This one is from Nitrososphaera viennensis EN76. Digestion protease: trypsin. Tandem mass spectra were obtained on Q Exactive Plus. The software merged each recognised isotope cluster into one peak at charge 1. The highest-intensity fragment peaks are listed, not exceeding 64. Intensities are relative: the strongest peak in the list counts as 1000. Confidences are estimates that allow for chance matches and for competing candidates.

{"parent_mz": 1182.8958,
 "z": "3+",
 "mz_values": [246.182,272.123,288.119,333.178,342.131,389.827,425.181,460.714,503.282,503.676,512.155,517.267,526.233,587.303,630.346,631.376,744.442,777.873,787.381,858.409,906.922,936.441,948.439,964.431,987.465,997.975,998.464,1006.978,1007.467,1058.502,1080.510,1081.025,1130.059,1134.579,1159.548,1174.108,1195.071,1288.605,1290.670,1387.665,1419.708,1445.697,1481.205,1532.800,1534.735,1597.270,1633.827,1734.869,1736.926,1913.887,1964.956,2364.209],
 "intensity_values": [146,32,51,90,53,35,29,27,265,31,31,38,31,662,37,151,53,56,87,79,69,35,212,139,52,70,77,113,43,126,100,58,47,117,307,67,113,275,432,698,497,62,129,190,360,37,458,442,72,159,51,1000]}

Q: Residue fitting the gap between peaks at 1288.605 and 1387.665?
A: The residue mass of valine (V) is 99.068, which matches the gap of 99.060.

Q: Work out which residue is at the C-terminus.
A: Lysine, symbol K.

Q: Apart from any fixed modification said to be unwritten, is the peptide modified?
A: Yes. Mods: carbamidomethylation on C3 and carbamidomethylation on C5.

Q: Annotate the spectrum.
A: 246.182 = y2 +VK; 587.303 = y5 +PED; 787.381 = y7 +AE; 858.409 = y8 +A; 987.465 = y9 +E; 1058.502 = y10 +A; 1159.548 = y11 +T; 1288.605 = y12 +E; 1387.665 = y13 +V; 1534.735 = y14 +F; 1633.827 = y15 +V; 1734.869 = y16 +T; 1964.956 = y18 +TE; 1419.708 = y26^2; 964.431 = b8; 1445.697 = b13; 906.922 = b16^2 +HTE; 1913.887 = b17 +T; 1006.978 = b18^2 +V; 1080.510 = b19^2 +F; 1130.059 = b20^2 +V; 948.439 = b17-18^2; 997.975 = b18-18^2; 998.464 = b18-17^2; 936.441 = a8; 272.123 = internal AEA; 342.131 = internal PED; 425.181 = internal GHTE

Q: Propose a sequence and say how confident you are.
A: VSC(+57.02)TC(+57.02)TRVPVLDGHTETVFVETAEAAEPEDVK, 0.99

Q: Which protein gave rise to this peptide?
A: aspartate-semialdehyde dehydrogenase (asd, A0A060HJF8), residues 236 to 267.

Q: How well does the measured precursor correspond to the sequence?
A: The calculated value is m/z 1182.8957, and the resulting error is 0.0 ppm.

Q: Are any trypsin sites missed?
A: 1: after R7.